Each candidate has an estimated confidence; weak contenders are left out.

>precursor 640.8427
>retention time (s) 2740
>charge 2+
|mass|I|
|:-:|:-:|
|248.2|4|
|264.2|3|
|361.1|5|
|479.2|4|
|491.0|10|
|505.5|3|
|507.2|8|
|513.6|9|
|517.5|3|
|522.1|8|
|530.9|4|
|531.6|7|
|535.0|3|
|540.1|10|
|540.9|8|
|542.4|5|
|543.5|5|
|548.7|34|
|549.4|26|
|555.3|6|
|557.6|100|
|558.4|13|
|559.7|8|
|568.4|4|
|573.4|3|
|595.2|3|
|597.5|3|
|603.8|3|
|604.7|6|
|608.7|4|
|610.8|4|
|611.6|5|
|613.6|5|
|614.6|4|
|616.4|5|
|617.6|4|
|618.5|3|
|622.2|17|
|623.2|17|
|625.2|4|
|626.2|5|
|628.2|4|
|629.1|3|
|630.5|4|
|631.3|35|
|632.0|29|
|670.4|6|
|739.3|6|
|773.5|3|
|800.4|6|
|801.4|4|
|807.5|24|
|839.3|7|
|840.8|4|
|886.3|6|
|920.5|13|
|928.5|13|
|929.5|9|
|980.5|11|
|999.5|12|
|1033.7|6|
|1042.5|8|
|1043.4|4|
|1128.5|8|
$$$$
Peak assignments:
ion	m/z
b2	248.2
y2-18	264.2
b3	361.1
y4	542.4
prec-18^2+	632.0
y5	670.4
b6	739.3
y6	807.5
b7	886.3
y7	920.5
b8	999.5
y8	1033.7
b9	1128.5
Peptide: SC[+57.0215]LLHQFIEK[+6.0201]
ID confidence: 0.99
Modified residues: carbamidomethylation on C2 and a heavy SILAC label on K10
Formula: C51[13C]6H91N15O16S
Calculated monoisotopic mass: 1279.6690 Da
Precursor error: +1.4 ppm
Explained intensity: 21%
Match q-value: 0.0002
Protein: Ras-related protein Rab-4A (Rab4a, P56371)
Residues the ladder does not order: S1-C2

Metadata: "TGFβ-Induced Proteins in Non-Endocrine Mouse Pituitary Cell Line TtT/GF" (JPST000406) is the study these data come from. The sample was obtained from Mus musculus. Recorded for this sample: strain: TtT/GF; material: cultured cells; silac mix: vehicle (light) and TGFβ (heavy); fraction: fraction 14. The peptides result from digestion with trypsin. Acquisition was done on LTQ Orbitrap. Fragment tolerance: 0.5 m/z.